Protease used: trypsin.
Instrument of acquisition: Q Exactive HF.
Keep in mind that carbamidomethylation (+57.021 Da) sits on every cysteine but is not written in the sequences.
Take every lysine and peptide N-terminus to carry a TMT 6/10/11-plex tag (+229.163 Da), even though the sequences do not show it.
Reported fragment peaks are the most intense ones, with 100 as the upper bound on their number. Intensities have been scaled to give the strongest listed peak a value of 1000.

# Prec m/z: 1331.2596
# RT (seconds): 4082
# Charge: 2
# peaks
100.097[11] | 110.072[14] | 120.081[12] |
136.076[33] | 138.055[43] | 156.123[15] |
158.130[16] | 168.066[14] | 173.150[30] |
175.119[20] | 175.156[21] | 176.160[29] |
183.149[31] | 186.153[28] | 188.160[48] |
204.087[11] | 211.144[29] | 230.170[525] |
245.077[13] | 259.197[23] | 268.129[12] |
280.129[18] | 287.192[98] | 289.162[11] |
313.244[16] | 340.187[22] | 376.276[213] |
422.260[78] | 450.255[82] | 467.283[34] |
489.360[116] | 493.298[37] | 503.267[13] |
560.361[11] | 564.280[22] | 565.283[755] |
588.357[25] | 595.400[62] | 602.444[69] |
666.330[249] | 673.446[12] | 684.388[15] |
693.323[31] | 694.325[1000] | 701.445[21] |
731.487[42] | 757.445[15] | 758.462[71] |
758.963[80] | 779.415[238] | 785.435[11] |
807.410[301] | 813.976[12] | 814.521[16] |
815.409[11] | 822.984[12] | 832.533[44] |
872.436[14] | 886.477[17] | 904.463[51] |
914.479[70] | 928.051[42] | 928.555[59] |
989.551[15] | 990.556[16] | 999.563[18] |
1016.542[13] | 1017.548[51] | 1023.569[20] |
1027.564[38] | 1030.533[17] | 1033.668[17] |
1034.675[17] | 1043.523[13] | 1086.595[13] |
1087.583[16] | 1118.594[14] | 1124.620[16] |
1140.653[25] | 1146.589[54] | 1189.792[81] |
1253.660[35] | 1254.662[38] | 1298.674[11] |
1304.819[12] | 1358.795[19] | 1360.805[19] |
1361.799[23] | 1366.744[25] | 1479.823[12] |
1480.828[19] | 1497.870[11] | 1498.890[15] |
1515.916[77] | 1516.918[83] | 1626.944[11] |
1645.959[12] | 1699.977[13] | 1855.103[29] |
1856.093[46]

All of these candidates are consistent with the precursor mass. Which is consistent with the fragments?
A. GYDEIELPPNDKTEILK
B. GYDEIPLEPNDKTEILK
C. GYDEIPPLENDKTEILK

Option: B; peptide: GYDEIPLEPNDKTEILK. The counts of b and y ions that match are 18 for A, 21 for B and 16 for C.

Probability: 99%
Fragment assignments: imm(Y) 136.076, internal IP-CO 183.149, internal IP 211.144, cleaved tag 230.170, internal DE 245.077, a1+ 259.197, b1+ 287.192, internal EIP 340.187, y1+ 376.276, a2+ 422.260, b2+ 450.255, y2+ 489.360, b3+ 565.283, internal KTE 588.357, y3+ 602.444, a4+ 666.330, internal PNDK 684.388, b4+ 694.325, internal KTEI 701.445, y4+ 731.487, y9++ 758.462, y9++ iso1 758.963, a5+ 779.415, internal PNDKT 785.435, b5+ 807.410, y10-H2O++ 813.976, y5-H2O+ 814.521, y10++ 822.984, y5+ 832.533, b6+ 904.463, internal PNDKTE 914.479, y12++ 928.051, y12++ iso1 928.555, a7+ 989.551, a7+ iso1 990.556, b7+ 1017.548, b14++ 1030.533, a8+ 1118.594, b8+ 1146.589, y6+ 1189.792, y7+ 1304.819, y9-NH3+ 1498.890, y9+ 1515.916, y9+ iso1 1516.918, y10-H2O+ 1626.944, y12+ 1855.103, y12+ iso1 1856.093